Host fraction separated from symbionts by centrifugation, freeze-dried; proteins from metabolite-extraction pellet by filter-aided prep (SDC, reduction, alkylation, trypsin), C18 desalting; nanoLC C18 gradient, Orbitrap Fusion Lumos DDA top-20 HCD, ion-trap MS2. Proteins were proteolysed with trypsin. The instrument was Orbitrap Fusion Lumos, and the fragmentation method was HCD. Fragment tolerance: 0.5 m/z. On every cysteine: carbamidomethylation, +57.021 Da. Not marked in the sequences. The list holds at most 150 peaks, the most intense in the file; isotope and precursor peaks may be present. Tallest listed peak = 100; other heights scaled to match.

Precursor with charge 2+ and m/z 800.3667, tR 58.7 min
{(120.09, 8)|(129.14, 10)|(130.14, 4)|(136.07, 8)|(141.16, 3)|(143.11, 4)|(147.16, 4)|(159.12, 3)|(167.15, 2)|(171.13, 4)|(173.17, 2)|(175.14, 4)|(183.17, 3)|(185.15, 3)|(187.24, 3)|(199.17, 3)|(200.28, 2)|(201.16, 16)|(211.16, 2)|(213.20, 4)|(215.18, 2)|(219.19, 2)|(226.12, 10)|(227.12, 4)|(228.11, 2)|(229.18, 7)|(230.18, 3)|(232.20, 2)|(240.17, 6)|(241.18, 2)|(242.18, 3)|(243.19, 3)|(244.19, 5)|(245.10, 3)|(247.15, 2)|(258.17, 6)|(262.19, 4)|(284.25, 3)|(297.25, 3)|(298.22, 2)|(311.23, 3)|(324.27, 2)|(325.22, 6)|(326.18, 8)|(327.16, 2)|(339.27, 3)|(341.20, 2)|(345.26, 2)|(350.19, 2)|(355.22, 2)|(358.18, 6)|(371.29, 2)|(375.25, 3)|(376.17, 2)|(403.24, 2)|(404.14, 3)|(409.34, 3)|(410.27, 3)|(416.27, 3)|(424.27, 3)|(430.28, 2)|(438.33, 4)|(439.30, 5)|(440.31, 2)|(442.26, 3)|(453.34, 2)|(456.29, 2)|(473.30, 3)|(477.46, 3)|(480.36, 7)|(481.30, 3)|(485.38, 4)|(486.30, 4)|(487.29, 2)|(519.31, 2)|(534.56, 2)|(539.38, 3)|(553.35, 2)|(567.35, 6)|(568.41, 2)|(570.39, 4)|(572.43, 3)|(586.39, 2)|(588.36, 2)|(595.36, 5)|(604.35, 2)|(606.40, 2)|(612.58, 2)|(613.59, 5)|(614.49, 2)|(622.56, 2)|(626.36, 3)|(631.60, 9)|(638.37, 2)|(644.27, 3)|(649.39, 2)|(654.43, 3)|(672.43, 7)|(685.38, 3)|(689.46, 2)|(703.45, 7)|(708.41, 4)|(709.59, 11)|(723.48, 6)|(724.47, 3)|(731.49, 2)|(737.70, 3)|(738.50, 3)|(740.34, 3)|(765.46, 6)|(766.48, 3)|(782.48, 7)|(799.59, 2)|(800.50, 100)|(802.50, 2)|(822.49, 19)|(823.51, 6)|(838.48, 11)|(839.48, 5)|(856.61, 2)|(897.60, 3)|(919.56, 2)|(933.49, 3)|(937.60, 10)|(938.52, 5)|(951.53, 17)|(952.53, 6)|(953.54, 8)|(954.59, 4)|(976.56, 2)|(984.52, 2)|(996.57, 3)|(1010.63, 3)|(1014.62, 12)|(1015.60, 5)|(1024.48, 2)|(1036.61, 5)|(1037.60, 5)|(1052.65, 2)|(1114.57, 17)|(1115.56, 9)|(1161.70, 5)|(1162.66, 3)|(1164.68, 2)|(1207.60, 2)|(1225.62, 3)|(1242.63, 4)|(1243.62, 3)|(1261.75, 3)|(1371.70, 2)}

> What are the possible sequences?
DIEQYEGGLDAFSR (confidence 0.99)

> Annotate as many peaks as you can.
175.14	y1
262.19	y2
409.34	y3
480.36	y4
595.36	y5
708.41	y6
765.46	y7
822.49	y8
951.53	y9
1114.57	y10
1242.63	y11
1371.70	y12
229.18	b2
358.18	b3
486.30	b4
649.39	b5
244.19	y2-18
933.49	y9-18
1225.62	y11-17
211.16	b2-18
201.16	a2
120.09	imm. F
136.07	imm. Y
481.30	y4 isotope
766.48	y7 isotope
823.51	y8 isotope
952.53	y9 isotope
1115.56	y10 isotope
1243.62	y11 isotope

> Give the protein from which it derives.
1,4-alpha-glucan branching enzyme (A0A913XW22), residues 58 to 71 (other genes whose proteins hold it: 2).